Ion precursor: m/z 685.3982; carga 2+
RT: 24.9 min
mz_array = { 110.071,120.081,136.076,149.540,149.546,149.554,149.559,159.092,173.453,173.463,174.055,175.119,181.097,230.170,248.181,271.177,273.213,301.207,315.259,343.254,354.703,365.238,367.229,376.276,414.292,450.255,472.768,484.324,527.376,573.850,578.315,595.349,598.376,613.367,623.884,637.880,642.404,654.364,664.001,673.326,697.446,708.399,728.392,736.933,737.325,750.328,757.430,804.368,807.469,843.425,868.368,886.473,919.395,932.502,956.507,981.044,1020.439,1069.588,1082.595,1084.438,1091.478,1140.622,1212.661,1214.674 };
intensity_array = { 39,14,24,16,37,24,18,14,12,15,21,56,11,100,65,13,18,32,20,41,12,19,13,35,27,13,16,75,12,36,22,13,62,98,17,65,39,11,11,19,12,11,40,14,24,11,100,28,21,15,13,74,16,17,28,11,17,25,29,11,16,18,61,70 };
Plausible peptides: {"(+229.16)-AILDDEPVIR": "99%"}
Share of listed intensity explained: 41% | Backbone bonds with an ion: 8 of 9 | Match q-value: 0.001 | Protein's organism: Homo sapiens | Measured neutral mass: 1368.782 Da | Specificity: one end was not made by the enzyme
Annotated peaks: y1 = 175.119, intact tag = 230.170, y2-17 = 271.177, a1 = 273.213, b1 = 301.207, b2 = 414.292, y4 = 484.324, b3 = 527.376, y5 = 613.367, b4 = 642.404, y6 = 728.392, b5 = 757.430, y7 = 843.425, b6 = 886.473, y8 = 956.507, y9 = 1069.588, b8 = 1082.595

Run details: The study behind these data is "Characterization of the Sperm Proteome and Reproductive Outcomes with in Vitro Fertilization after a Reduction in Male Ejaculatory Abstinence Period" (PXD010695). Derived from Homo sapiens. Sample details: material: sperm from semen; clinical group: normal. The peptides come from proteins digested with trypsin. MS instrument: Orbitrap Fusion | fragmentation: HCD.